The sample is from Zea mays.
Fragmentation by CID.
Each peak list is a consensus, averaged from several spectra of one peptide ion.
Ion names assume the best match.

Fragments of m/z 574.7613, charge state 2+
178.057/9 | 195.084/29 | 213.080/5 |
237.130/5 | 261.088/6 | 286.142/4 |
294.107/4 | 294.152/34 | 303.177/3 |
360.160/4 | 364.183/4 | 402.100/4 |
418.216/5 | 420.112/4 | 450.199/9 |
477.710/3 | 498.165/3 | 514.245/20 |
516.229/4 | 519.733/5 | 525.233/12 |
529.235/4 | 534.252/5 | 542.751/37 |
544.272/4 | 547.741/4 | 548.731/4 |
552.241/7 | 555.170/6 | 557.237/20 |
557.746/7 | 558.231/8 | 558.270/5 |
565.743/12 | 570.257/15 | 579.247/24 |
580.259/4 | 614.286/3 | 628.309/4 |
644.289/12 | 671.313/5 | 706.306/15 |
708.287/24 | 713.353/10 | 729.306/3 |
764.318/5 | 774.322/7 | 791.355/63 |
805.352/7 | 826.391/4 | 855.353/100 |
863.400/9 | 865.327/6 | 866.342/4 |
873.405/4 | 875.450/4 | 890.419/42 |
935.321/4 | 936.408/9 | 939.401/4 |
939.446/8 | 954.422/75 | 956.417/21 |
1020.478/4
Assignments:
303.18,y(2) +QR
579.25,y(4) +EM[Oxidation]
708.29,y(5) +E
855.35,y(6) +F
954.42,y(7) +V
477.71,y(7) 2+
195.08,b(2) +GH
294.15,b(3) +V
570.26,b(5) +FE
286.14,y(2)-NH3
644.29,y(5)-CH4SO
791.36,y(6)-CH4SO
890.42,y(7)-CH4SO
936.41,y(7)-H2O
552.24,b(5)-H2O
542.75,precursor-CH4SO 2+
565.74,precursor-H2O 2+
237.13,internal HV
580.26,y(4) iso1
Potential peptides:
1. GHVFEEM[Oxidation]QR (prob. 99%)
Calculated mass: 1147.5080 Da
Bonds covered: 5 of 8